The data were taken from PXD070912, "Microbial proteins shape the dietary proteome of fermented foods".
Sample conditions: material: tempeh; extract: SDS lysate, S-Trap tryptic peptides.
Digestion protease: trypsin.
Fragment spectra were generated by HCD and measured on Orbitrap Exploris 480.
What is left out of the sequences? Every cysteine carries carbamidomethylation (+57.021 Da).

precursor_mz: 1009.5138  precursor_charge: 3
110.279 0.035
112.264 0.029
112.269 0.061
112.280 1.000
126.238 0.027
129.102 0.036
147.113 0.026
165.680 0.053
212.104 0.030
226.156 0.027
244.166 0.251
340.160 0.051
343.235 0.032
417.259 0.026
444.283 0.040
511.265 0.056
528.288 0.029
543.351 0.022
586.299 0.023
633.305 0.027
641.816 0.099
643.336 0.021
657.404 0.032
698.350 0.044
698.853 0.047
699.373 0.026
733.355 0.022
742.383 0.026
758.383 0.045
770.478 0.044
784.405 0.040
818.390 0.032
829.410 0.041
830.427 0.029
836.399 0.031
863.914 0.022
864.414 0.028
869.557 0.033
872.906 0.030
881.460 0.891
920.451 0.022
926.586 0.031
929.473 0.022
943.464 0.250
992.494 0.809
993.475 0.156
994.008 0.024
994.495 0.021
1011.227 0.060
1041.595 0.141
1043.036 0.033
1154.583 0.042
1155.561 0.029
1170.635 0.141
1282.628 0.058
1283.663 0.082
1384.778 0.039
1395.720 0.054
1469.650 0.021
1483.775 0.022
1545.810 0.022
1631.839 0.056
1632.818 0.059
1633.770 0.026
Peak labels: 147.113 -> y1 | 244.166 -> y2 | 343.235 -> y3 | 444.283 -> y4 | 543.351 -> y5 | 657.404 -> y6 | 770.478 -> y7 | 869.557 -> y8 | 1041.595 -> y10 | 1170.635 -> y11 | 1384.778 -> y13 | 1631.839 -> y15 | 994.008 -> y18^2+ | 417.259 -> b3 | 758.383 -> b6 | 829.410 -> b7 | 943.464 -> b8 | 1282.628 -> b11 | 641.816 -> b11^2+ | 1395.720 -> b12 | 698.350 -> b12^2+ | 993.475 -> b17^2+ | 129.102 -> y1-H2O | 226.156 -> y2-H2O | 633.305 -> b11-NH3^2+ | 733.355 -> b13-NH3^2+ | 863.914 -> b15-NH3^2+ | 920.451 -> b16-NH3^2+ | 340.160 -> internal-PNQ | 698.853 -> b12^2+ M+1 | 864.414 -> b15-NH3^2+ M+1
Potential peptides:
  FRLPEDANPNQISCTLEN[Deamidated]GVLNVTVPK | 95%
Modified residues: deamidation on N18
Chemical formula: C131H212N36O44S
Precursor mass error: +0.6 ppm
Cleavages seen: 18 of 26